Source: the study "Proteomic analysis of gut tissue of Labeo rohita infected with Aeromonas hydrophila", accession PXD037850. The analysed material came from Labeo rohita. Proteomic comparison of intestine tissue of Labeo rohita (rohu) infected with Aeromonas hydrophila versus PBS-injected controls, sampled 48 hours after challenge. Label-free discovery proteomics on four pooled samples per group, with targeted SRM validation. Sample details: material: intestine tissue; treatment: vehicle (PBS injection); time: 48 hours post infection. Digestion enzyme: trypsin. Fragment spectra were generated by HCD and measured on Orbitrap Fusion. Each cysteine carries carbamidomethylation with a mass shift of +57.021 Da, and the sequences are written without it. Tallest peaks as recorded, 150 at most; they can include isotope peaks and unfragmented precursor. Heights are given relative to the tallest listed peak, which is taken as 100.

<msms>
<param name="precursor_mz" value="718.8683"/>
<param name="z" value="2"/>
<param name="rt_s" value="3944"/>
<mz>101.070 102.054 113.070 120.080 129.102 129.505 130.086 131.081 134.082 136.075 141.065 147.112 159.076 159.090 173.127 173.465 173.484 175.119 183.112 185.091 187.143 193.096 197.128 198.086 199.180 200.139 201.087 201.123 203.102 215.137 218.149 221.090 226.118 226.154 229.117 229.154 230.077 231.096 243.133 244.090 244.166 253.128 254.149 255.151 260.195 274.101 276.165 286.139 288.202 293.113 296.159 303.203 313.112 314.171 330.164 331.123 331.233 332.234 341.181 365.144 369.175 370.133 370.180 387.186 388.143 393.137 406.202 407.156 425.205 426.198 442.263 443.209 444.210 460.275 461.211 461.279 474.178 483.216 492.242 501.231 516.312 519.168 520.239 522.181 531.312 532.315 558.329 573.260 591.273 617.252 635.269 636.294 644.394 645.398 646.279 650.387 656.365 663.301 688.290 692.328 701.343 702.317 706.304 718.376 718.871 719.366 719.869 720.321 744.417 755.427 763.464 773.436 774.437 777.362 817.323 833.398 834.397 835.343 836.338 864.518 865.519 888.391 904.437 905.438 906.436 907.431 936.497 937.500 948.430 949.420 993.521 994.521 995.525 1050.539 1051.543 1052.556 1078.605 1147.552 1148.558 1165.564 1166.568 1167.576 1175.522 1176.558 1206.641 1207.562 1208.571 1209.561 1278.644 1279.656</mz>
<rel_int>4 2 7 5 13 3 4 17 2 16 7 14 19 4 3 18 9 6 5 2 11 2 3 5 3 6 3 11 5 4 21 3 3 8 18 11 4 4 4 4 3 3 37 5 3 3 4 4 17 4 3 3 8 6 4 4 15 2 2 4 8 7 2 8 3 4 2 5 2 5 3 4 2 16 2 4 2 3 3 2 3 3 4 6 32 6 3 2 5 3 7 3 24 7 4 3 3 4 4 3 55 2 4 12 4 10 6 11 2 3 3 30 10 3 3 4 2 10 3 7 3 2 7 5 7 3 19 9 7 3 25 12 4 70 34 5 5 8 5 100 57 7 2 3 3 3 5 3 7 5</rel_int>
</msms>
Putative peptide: GTIDGGYEIAEIAK
Assignment confidence: 99%
Molecular formula: C63H101N15O23
Calculated mass: 1435.7195 Da
Mass error: +1.8 ppm
Bonds covered: 12 of 13
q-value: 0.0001
Stretches of unproven order: G1-T2
Assigned peaks:
ion	m/z
y1	147.112
y2	218.149
y3	331.233
y4	460.275
y5	531.312
y6	644.394
y7	773.436
y8	936.497
y9	993.521
y10	1050.539
y11	1165.564
y12	1278.644
b2	159.076
b4	387.186
b6	501.231
y1-18	129.102
y1-17	130.086
y2-18	200.139
y2-17	201.123
y4-18	442.263
y7-18	755.427
y11-18	1147.552
b2-18	141.065
b3-18	254.149
b4-18	369.175
b5-18	426.198
b6-18	483.216
b7-18	646.279
a2	131.081
a3	244.166
int(TI-28)	187.143
int(GY-28)	193.096
int(TI-18)	197.128
int(AE)	201.087
int(TI)	215.137
int(GY)	221.090
int(ID)	229.117
int(DGG)	230.077
int(EI)	243.133
int(IDG)	286.139
int(YE)	293.113
int(EIA-18)	296.159
int(EIA)	314.171
int(TID)	330.164
int(DGGY)	393.137
int(GGYE)	407.156
int(EIAE)	443.209
imm E	102.054
imm Y	136.075
b3-18+i	255.151
y3+i	332.234
b4-18+i	370.180
int(EIAE)+i	444.210
y4+i	461.279
y5+i	532.315
y6+i	645.398
y7+i	774.437
y8+i	937.500
y9+i	994.521
y9+2i	995.525
y10+i	1051.543
y11-18+i	1148.558
y11+i	1166.568
y11+2i	1167.576
y12+i	1279.656
Likely co-fragmented peptide: TEENVTIYAIGVK, 2+, precursor 718.89. Ions: b2 231.096, y3 303.203, b4 474.178, y6 650.387, y7 763.464, y8 864.518